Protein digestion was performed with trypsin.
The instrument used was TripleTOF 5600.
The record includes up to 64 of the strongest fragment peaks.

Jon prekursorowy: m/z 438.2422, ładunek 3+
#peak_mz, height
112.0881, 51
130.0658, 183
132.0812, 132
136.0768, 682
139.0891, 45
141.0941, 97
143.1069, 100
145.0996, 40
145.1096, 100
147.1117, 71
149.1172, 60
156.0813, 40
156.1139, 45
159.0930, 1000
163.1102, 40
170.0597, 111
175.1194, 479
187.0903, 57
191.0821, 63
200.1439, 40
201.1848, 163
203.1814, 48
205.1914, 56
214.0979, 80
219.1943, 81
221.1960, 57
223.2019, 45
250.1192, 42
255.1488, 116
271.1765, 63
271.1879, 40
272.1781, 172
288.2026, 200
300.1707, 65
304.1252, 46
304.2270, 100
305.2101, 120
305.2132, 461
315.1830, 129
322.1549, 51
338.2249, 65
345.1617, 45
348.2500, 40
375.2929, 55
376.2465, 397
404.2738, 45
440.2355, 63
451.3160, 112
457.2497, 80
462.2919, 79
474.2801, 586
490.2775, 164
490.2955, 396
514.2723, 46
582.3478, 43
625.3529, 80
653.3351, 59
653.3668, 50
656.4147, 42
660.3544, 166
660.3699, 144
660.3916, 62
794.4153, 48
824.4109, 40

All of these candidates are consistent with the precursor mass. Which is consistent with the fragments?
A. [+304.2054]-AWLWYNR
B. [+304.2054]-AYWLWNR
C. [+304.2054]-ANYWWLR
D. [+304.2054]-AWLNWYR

C = [+304.2054]-ANYWWLR.

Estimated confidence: high
Ion assignments: y1 175.1194, y2 288.2026, y3 474.2801, y4 660.3544, b1 376.2465, b2 490.2955, b3 653.3668, y2-NH3 271.1765, y3-NH3 457.2497, a1 348.2500, a2 462.2919, a3 625.3529, int WL 300.1707, Imm-R-NH3 112.0881, Imm-Y 136.0768, Imm-W 159.0930, tag ion 305.2132